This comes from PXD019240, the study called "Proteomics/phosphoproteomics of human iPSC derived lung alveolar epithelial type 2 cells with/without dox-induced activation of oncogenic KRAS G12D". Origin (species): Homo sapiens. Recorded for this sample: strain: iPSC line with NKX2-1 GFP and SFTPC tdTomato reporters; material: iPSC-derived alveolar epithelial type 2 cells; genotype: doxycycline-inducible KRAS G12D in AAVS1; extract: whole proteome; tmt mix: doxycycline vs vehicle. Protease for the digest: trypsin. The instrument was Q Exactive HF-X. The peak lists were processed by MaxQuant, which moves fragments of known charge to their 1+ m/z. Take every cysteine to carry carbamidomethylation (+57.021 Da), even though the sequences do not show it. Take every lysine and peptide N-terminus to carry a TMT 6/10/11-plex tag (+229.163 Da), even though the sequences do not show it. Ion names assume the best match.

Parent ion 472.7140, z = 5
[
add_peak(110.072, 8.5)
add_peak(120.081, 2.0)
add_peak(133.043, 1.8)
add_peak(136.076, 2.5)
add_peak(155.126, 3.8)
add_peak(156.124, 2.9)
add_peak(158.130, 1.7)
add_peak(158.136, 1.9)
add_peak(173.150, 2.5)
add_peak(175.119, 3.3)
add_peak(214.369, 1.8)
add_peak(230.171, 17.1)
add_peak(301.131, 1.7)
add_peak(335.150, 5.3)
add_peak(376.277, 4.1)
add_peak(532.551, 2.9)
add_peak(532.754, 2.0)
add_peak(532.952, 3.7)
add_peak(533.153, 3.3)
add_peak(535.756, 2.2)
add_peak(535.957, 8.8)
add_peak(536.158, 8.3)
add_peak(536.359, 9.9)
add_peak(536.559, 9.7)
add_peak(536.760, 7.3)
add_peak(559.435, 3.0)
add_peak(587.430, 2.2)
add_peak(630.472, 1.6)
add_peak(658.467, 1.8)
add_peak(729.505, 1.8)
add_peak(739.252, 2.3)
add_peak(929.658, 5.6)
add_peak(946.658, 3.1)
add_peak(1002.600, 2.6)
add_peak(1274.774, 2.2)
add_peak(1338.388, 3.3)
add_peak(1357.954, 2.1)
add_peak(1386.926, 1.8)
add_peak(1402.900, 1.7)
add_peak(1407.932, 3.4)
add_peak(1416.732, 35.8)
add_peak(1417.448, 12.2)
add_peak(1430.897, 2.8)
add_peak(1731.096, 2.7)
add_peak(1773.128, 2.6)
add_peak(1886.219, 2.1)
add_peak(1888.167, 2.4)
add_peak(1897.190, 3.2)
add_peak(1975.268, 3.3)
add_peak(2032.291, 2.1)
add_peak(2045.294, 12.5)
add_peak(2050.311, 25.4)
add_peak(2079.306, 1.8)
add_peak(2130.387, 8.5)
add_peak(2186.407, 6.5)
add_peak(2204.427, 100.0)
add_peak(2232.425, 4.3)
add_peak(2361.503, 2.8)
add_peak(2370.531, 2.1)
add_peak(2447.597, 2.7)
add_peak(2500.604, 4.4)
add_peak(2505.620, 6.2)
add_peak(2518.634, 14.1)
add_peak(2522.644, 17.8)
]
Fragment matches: 376.28 y(1) +K, 929.66 y(4) +PKV, 1357.95 y(6) +AK, 1773.13 y(11), 587.43 b(1) +K, 658.47 b(2) +A, 729.51 b(3) +A, 1002.60 b(6) +SGE, 1430.90 b(8) +AK, 559.44 a(1), 630.47 a(2), 1402.90 a(8), 230.17 tag ion
Candidate: KAASGEAKPKVK (0.90)
Calculated monoisotopic mass: 2358.5337 Da; Share of listed intensity explained: 11%; Source protein: Histone H1.2 (H1-2, P16403); Species: Homo sapiens